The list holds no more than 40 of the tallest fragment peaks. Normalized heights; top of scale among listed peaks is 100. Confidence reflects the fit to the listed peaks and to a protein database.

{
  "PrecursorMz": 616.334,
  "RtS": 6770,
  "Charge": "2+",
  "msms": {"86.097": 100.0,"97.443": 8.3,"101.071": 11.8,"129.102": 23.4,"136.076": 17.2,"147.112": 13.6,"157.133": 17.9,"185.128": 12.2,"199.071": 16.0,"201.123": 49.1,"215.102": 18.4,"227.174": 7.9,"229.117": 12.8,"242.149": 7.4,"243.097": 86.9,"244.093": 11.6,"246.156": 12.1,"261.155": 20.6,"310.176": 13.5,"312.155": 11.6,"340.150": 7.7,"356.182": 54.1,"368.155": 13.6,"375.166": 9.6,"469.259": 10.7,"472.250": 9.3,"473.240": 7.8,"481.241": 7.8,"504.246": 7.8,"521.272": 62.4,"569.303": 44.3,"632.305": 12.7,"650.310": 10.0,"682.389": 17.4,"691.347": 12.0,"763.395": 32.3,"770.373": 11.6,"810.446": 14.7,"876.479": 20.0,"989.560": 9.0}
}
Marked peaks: {"y1": 147.112, "y2": 261.155, "y4": 521.272, "y5": 650.310, "y6": 763.395, "y7": 876.479, "y8": 989.560, "b2": 243.097, "b3": 356.182, "b4": 469.259, "y1-H2O": 129.102, "y4-NH3": 504.246, "y5-H2O": 632.305, "a2": 215.102, "int DL-CO": 201.123, "int LL": 227.174, "int DL": 229.117, "int PYN": 375.166, "Imm-L/I": 86.097, "Imm-Y": 136.076}
Peptide call: [Delta:H(2)C(2)]-TDLLLEPYNK
Confidence: 0.85
Explained intensity: 68%
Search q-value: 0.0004
Order not fixed by the main ion series: T1-D2, P7-Y8

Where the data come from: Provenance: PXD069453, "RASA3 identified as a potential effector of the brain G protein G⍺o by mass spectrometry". The sample was sourced from Mus musculus. Whole brain lysate pretreated with GDP or GTPγS; anti-Gαo or control IgG crosslinked-bead IP; short SDS-PAGE gel plug, in-gel trypsin digestion; nanoACQUITY UPLC C18, Q Exactive Plus DDA HCD. For digestion, trypsin was used. These are HCD spectra acquired on Q Exactive Plus.